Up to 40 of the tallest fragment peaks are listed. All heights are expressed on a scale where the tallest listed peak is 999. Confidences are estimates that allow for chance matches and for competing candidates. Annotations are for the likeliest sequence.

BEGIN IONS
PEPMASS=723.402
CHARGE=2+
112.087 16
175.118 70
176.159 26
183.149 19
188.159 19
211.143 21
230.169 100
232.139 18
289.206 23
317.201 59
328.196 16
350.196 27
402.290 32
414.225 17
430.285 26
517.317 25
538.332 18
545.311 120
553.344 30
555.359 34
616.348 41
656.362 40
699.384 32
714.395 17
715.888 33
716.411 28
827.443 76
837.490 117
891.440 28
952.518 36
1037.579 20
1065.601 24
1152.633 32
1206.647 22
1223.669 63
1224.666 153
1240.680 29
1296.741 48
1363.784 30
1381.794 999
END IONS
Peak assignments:
  175.12 y1 +R
  232.14 y2 +G
  555.36 y5 +PLL
  317.20 b1 +(+229.16)-S
  430.29 b2 +I
  545.31 b3 +D
  616.35 b4 +A
  891.44 b6 +M(+15.99)Q
  328.20 y3-17
  538.33 y5-17
  837.49 y8-64
  952.52 y9-64
  1065.60 y10-64
  699.38 b5-64
  827.44 b6-64
  1037.58 b8-64
  289.21 a1
  402.29 a2
  517.32 a3
  714.40 prec-18^2
  112.09 Imm-R-17
  230.17 cleaved tag
Rank 1: (+229.16)-SIDAM(+15.99)QPLLGR
Certainty: confident
Modifications: a TMT 6/10/11-plex tag on the N-terminus and oxidation on M5; Formula: C59[13C]4H109N16[15N]O19S; Backbone bonds with an ion: 7 of 10; Source protein: VWFA domain-containing protein (NEMVEDRAFT_v1g207953, A7S7E3); Measured neutral mass: 1444.789 Da; Order taken from the database: M5-Q6, P7-L9

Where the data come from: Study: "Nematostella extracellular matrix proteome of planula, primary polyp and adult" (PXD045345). Biological source: Nematostella vectensis. Sample details: material: decellularized mesoglea (extracellular matrix). Proteolysis was carried out with trypsin. Analysis was carried out on Q Exactive.